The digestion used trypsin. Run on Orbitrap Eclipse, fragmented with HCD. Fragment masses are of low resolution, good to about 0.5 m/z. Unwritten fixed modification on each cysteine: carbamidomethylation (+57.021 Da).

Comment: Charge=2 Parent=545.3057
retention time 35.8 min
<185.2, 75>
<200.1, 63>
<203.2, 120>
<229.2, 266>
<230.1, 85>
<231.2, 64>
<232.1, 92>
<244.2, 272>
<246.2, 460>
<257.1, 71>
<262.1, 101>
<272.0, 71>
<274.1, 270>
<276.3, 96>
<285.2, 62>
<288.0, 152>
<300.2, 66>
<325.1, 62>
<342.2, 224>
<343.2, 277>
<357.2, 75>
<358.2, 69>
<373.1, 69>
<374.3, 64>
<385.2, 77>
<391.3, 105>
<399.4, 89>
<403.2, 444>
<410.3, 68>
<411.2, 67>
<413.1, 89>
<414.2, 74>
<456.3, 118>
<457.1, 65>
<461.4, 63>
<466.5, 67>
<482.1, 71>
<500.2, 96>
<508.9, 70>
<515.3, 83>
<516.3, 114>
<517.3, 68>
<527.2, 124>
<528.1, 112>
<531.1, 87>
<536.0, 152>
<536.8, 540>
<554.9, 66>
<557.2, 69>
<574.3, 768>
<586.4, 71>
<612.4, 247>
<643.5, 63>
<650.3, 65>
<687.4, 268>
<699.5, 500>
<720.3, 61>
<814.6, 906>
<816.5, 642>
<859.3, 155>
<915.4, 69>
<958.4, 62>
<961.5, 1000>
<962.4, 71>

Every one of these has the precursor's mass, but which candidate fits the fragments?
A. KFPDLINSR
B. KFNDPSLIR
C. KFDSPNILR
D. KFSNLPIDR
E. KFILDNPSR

Candidate C: KFDSPNILR.

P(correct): 0.99
Annotated peaks:
276.3	b2
288.0	y2 or b5^2
391.3	b3
515.3	y4
536.8	precursor-H2O^2
557.2	b5-H2O
612.4	y5
699.5	y6
814.6	y7
915.4	b8
961.5	y8
962.4	y8 iso1